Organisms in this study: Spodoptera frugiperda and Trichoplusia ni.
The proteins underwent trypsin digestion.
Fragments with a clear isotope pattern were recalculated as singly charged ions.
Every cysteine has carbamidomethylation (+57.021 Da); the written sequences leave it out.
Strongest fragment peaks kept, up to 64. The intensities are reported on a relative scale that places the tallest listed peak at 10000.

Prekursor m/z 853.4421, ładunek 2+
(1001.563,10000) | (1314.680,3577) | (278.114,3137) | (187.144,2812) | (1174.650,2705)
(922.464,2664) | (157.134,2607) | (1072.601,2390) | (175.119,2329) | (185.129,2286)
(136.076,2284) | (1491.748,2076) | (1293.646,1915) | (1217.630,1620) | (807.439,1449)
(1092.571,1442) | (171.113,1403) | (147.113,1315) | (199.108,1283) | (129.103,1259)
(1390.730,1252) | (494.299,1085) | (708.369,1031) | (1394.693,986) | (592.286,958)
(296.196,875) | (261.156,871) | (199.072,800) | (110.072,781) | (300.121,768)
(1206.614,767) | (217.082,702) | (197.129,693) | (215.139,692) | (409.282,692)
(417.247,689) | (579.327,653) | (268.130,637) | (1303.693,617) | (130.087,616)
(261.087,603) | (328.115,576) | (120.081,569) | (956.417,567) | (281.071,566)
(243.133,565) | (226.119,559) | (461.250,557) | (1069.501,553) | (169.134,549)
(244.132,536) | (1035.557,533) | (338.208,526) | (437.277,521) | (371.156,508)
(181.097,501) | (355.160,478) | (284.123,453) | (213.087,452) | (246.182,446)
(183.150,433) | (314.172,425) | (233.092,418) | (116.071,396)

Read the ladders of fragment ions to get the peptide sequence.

Neutral mass 1704.870 Da (precursor m/z 853.4421, 2+).

y ladder from the C-terminus, baseline water + proton = 19.018:
y1 175.119: +156.101 = R
y ion 579.327: +404.208 = a gap, left open
y ion 708.369: +129.042 = E
y ion 807.439: +99.070 = V
y ion 922.464: +115.025 = D
y ion 1035.557: +113.093 = L/I
y ion 1092.571: +57.014 = G
y ion 1206.614: +114.043 = N
y ion 1293.646: +87.032 = S
y ion 1394.693: +101.047 = T
y ion 1491.748: +97.055 = P
Whole peptide (MH+) minus the last y ion: 214.13 = a gap, perhaps L/I + T

Combined: <214.13>PTSNGLDVE<404.208>R. These steps give only the mass of each gap. Mass does not tell L from I, so L stands for either.

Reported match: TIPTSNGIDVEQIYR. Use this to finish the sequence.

TI weighs 214.132, for the gap of 214.13.
QIY weighs 404.206, for the gap of 404.208.
Its calculated mass is 1704.868 Da, and the precursor gives 1704.870.

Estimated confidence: 0.99
Annotated peaks:
Imm-Y 136.076
y1+ 175.119
a2+ 187.144
b2-H2O+ 197.129
b2+ 215.139
y4+ 579.327
y5+ 708.369
y6+ 807.439
y7+ 922.464
y8+ 1035.557
y9+ 1092.571
y10+ 1206.614
y11+ 1293.646
y12+ 1394.693
y13+ 1491.748